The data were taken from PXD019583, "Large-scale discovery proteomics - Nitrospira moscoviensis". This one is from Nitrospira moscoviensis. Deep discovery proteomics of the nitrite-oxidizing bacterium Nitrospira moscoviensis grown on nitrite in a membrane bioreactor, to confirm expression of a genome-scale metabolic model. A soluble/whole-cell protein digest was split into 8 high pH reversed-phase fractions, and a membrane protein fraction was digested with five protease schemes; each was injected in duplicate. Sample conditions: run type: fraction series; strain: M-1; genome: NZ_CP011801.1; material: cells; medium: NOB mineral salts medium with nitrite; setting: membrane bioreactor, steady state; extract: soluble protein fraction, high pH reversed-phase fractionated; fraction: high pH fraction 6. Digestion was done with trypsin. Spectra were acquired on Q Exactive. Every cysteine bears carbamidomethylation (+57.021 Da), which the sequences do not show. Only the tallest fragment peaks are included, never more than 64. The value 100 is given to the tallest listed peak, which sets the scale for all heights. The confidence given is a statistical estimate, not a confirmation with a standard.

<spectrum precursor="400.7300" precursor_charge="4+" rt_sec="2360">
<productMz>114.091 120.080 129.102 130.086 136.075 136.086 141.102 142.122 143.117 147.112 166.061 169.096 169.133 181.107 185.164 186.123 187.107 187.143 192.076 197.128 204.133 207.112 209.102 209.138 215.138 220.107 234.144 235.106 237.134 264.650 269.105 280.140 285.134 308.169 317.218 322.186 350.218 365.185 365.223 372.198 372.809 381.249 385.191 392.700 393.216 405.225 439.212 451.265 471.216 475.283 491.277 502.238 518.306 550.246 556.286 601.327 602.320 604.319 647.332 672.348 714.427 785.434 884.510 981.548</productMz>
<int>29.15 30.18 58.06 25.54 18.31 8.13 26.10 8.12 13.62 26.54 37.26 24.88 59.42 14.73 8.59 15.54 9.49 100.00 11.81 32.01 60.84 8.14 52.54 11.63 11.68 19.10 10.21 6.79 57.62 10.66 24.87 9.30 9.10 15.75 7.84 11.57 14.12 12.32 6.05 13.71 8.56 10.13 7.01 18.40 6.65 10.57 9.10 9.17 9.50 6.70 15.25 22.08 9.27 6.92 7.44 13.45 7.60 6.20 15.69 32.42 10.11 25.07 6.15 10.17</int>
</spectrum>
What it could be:
  TLVHPAPVIAVHMSK (near certain)
Modifications: none; Formula: C73H122N20O18S; Calculated mass: 1598.8967 Da; Precursor mass error: -3.6 ppm; Share of listed intensity explained: 38%; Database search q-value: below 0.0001; Protein: sulfate adenylyltransferase (cysNC, A0A0K2G723); Organism: Nitrospira moscoviensis; Observed mass: 1598.891 Da; Order taken from the database: T1-L2, V3-H4, P5-A6, A10-V11
Interpreted peaks: 147.112 (y1), 234.144 (y2), 365.185 (y3), 502.238 (y4), 672.348 (y6), 785.434 (y7), 393.216 (y7^2+), 884.510 (y8), 981.548 (y9), 491.277 (y9^2+), 215.138 (b2), 451.265 (b4), 129.102 (y1-18), 130.086 (y1-17), 197.128 (b2-18), 187.143 (a2), 308.169 (int. AVH), 350.218 (int. LVH), 381.249 (int. APVI), 405.225 (int. VHPA), 439.212 (int. AVHM)
Another precursor seems to contribute: LAHAYLFHGDTGIGK, 4+, precursor 400.71. Ions: 204.133 (y2), 317.218 (y3), 322.186 (b3), 475.283 (y5), 556.286 (b5), 647.332 (y7)